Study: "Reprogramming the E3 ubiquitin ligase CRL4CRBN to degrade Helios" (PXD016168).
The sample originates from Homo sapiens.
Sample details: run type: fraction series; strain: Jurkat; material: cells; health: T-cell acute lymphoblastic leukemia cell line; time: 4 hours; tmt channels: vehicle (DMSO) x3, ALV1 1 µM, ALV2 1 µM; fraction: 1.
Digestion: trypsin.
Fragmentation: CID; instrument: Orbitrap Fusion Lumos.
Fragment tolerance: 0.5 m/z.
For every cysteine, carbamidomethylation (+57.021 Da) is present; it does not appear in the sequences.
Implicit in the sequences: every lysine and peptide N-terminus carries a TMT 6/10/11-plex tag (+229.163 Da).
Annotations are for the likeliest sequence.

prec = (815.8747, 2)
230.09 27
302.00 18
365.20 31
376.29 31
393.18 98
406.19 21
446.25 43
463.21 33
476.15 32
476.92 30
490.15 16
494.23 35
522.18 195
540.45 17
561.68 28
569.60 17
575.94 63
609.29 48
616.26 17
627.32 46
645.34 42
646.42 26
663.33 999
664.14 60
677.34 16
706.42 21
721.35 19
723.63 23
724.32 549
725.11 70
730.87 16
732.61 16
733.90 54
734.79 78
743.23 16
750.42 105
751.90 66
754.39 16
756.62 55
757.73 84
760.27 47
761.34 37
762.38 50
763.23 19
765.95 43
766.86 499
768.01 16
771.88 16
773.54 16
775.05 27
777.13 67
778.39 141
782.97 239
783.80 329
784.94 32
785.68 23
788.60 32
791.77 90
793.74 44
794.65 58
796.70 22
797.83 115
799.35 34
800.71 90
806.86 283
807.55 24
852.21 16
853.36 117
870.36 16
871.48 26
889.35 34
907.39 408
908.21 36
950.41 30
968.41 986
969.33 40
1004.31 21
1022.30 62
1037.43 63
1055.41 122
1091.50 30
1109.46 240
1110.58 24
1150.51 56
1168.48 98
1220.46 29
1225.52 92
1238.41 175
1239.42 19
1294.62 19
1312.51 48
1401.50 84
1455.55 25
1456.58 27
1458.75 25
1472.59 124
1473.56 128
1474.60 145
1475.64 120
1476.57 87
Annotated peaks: 406.19: y4, 463.21: y5, 663.33: y7, 778.39: y8, 907.39: y9, 1109.46: y11, 1238.41: y12, 393.18: b1, 522.18: b2, 609.29: b3, 724.32: b4, 853.36: b5, 968.41: b6, 1055.41: b7, 1168.48: b8, 1225.52: b9, 1312.51: b10, 1456.58: b12, 446.25: y5-NH3, 645.34: y7-H2O, 760.27: y8-H2O, 889.35: y9-H2O, 1004.31: y10-H2O, 1091.50: y11-H2O, 1220.46: y12-H2O, 706.42: b4-H2O, 950.41: b6-H2O, 1037.43: b7-H2O, 1150.51: b8-H2O, 365.20: a1, 494.23: a2, 806.86: precursor-H2O(2+), 664.14: y7 iso1, 908.21: y9 iso1, 969.33: b6 iso1, 1110.58: y11 iso1, 1239.42: y12 iso1
Ranking:
  YESDEDSLGSSGR, 0.99
Modified residues: only the fixed ones | Molecular formula: C63[13C]4H104N17[15N]O29 | Theoretical neutral mass: 1629.7321 Da | Backbone bonds with an ion: 11 of 12 | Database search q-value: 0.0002 | Organism: Homo sapiens | Order taken from the database: S11-G12